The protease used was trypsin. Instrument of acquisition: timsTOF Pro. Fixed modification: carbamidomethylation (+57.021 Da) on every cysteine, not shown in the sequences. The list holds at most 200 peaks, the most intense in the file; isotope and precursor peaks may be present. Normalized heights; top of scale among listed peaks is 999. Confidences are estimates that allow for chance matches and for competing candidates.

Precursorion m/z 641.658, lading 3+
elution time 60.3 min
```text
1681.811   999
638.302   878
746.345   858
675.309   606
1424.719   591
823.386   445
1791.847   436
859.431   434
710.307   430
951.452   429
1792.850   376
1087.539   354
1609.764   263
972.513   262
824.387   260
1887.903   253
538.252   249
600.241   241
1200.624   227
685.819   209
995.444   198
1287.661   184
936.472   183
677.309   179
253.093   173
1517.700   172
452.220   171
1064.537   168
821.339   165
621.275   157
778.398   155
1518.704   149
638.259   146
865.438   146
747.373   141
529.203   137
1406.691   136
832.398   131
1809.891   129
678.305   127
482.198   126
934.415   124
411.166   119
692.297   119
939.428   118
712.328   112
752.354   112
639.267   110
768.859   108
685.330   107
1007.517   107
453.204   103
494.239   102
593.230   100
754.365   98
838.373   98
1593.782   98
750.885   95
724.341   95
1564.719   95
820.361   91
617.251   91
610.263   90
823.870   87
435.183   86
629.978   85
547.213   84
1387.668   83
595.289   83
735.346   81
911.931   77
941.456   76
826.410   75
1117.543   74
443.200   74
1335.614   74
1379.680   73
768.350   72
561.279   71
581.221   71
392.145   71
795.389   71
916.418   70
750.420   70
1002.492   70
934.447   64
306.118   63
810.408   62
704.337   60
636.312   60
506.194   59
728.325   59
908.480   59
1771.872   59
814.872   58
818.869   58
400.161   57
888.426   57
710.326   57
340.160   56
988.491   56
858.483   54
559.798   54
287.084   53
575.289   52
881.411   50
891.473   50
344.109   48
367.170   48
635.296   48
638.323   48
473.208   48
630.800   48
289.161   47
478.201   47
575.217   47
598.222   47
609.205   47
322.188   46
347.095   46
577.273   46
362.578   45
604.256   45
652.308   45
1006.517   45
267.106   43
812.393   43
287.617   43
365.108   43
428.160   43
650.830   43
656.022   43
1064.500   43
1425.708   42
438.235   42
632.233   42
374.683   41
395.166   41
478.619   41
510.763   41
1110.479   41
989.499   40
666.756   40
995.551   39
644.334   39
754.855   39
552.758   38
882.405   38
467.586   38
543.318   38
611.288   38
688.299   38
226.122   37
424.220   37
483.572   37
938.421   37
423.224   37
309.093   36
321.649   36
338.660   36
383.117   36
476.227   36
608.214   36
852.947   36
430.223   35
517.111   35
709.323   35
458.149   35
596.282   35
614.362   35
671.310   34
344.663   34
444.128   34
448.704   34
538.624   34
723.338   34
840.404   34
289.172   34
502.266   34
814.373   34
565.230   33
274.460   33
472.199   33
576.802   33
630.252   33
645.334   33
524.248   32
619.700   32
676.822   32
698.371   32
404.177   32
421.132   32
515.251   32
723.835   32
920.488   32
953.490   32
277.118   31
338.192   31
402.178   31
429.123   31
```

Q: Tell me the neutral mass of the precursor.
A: 1921.952 Da, from (m/z − 1.00728) × 3.

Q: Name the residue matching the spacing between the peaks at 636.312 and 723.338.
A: The step is 87.026; serine (S) has residue mass 87.032 and matches it.

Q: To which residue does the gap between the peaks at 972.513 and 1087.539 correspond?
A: The interval measures 115.026 and matches aspartate (D), residue mass 115.027.

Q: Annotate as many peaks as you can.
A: y(3) = 423.224, y(4) = 538.252, y(5) = 675.309, y(6) = 746.345, y(7) = 859.431, y(7)^2 = 430.223, y(8) = 972.513, y(9) = 1087.539, y(10) = 1200.624, y(11) = 1287.661, y(11)^2 = 644.334, y(12) = 1424.719, y(15) = 1681.811, y(15)^3 = 561.279, y(16) = 1809.891, b(6) = 636.312, b(7) = 723.338, b(9) = 951.452, b(9)^2 = 476.227, b(10) = 1064.537, b(14)^2 = 750.885, y(12)-H2O = 1406.691, y(15)-H2O^2 = 832.398, y(16)-H2O = 1791.847, b(9)-NH3 = 934.415, int HD = 253.093, int EH = 267.106, int FE = 277.118, int LAH = 322.188, int DFE = 392.145, int AGEH = 395.166, int HDF = 400.161, int HDFE = 529.203, y(16)-H2O+i = 1792.850

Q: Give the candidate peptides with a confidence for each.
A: LQAGEHSLDLLAHDFEK [99%]